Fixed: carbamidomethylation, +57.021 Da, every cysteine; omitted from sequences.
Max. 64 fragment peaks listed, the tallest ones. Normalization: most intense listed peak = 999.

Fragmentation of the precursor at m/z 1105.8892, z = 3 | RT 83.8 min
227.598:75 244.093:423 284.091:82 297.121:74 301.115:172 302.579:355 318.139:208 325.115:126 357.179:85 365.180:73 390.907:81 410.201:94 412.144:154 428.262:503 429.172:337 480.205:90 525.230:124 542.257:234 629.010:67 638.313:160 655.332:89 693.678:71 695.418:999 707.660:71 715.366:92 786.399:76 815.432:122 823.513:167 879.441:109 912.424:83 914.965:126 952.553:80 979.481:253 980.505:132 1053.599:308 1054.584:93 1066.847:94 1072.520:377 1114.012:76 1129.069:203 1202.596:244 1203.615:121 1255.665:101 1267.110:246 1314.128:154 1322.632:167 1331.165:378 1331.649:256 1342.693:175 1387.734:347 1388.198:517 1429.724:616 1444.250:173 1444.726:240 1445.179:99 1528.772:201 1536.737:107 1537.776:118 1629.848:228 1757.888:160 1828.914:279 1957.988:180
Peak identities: 428.262: y4 | 695.418: y7 +PGL | 823.513: y8 +K | 952.553: y9 +E | 1053.599: y10 +T | 1255.665: y12 +SD | 1342.693: y13 +S | 1429.724: y14 +S | 715.366: y14^2 | 1528.772: y15 +V | 1629.848: y16 +T | 815.432: y16^2 | 1757.888: y17 +Q | 879.441: y17^2 | 1828.914: y18 +A | 914.965: y18^2 | 1957.988: y19 +E | 979.481: y19^2 | 1072.520: y20^2 +W | 1129.069: y21^2 +L | 1202.596: y22^2 +F | 1267.110: y23^2 +E | 1331.165: y24^2 +Q | 1444.250: y26^2 +LL | 244.093: b2 +NE | 301.115: b3 +G | 429.172: b4 +Q | 542.257: b5 +L | 655.332: b6 +L | 1444.726: b26^2 | 1322.632: y24-17^2 | 284.091: b3-17 | 412.144: b4-17 | 525.230: b5-17 | 638.313: b6-17
Interpretation: NEGQLLQEFLWEAQTVSSSDTEKPGLPVGR
Posterior probability: 0.99
Modified residues: none
Elemental formula: C145H227N39O50
Calculated monoisotopic mass: 3314.6419 Da
Mass error: +1.2 ppm
Share of listed intensity explained: 69%
Cleavages seen: 22 of 29
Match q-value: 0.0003
Species: Aspergillus brasiliensis
Observed mass: 3314.646 Da
Residues the ladder does not order: N1-E2, S19-D20, P24-L26, P27-R30

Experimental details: The sample originates from Aspergillus brasiliensis CBS 101740. Sample conditions: strain: CBS 101740; material: conidia; treatment: untreated control; dose: 0 J/cm2. The digestion used trypsin. Mass spectrometer used: Q Exactive HF.